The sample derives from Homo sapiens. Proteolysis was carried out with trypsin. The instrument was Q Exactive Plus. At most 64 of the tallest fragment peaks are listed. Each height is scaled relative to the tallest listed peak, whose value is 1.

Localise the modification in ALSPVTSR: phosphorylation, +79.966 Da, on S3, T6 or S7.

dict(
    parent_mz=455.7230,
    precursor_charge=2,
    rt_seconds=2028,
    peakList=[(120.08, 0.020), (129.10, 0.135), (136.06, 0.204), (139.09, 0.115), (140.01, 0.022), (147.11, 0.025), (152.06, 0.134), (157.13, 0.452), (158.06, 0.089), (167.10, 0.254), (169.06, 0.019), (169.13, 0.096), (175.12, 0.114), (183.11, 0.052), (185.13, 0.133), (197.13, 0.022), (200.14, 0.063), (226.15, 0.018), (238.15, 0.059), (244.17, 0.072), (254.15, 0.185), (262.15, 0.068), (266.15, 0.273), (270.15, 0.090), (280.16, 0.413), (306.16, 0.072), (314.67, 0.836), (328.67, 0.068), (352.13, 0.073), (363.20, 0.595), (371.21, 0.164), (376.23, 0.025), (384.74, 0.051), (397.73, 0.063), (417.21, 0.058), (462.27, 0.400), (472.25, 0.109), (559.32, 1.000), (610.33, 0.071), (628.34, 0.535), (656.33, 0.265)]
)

Fits S3, not T6: y5²⁺ at 280.16, y3 at 363.20 and y5 at 559.32. Modification at S3 explains y5²⁺ at 280.16, y3 at 363.20 and y5 at 559.32; modification at S7 does not. The position is S3, as in ALS(ph)PVTSR.

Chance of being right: 0.99
Fragment matches: a2 157.13, int PV-CO 169.13, y1 175.12, b2 185.13, int PV 197.13, b3-H3PO4 254.15, y2 262.15, y5²⁺ 280.16, y6-H3PO4²⁺ 314.67, b3 352.13, y3 363.20, y7-H3PO4²⁺ 371.21, y4 462.27, y5 559.32, y6-H3PO4 628.34